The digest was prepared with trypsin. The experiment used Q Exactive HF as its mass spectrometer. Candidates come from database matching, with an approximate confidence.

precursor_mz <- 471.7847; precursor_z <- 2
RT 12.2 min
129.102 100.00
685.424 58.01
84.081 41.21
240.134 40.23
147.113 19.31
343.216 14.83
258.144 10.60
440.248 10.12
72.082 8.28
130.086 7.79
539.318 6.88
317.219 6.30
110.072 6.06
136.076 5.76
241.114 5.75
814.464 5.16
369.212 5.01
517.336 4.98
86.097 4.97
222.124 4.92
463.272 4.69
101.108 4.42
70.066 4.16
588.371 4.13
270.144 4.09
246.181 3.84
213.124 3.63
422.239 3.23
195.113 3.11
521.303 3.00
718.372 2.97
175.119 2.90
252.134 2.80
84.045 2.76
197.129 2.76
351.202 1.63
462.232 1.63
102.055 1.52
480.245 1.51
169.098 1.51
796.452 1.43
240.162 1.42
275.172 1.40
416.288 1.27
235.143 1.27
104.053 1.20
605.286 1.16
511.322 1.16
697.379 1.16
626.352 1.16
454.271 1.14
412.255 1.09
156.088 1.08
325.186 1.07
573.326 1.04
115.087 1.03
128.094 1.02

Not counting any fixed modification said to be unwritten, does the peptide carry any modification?
No reportable modification.

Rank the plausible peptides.
KEPATVAVK
Probability: 99%

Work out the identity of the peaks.
  70.066 Imm-P
  72.082 Imm-V
  84.045 Imm-E-H2O
  84.081 Imm-K-NH3
  101.108 a1
  102.055 Imm-E
  129.102 y1-H2O
  130.086 y1-NH3
  147.113 y1
  169.098 internal PA
  240.134 b2-H2O
  241.114 b2-NH3
  246.181 y2
  252.134 internal PAT-H2O
  258.144 b2
  270.144 internal PAT
  317.219 y3
  343.216 y7²⁺
  369.212 internal PATV
  416.288 y4
  440.248 internal PATVA
  463.272 prec-NH3²⁺
  517.336 y5
  539.318 internal PATVAV
  588.371 y6
  626.352 b6
  685.424 y7
  697.379 b7
  796.452 b8
  814.464 y8